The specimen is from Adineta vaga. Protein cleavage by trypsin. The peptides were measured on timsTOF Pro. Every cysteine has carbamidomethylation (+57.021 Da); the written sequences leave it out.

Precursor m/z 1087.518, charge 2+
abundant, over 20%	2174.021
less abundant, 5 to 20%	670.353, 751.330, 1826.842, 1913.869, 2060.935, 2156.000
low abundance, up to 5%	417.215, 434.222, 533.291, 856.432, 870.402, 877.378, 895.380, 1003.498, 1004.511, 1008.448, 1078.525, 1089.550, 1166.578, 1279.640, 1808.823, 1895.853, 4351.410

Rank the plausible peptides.
LFSSGGSDGSIYFWHVGTEK - 99%

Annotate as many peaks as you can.
  2174.021 precursor
  1913.869 y(18)
  751.330 b(8)
  670.353 y(6)
  2060.935 y(19)
  1826.842 y(17)
  856.432 y(7)
  434.222 y(4)
  533.291 y(5)
  1166.578 y(9)
  1008.448 b(11)
  870.402 y(16)++
  1003.498 y(8)
  1895.853 y(18)-H2O
  1078.525 precursor-H2O++
  1808.823 y(17)-H2O
  1279.640 y(10)
  895.380 b(10)
  417.215 b(4)-H2O
  877.378 b(10)-H2O

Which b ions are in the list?
b8, b10 and b11.

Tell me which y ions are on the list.
y4, y5, y6, y7, y8, y9, y10, y16, y17, y18 and y19.

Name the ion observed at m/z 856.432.
m/z 856.432 is assigned as y(7), that is, the last 7 residues (WHVGTEK), charge 1+.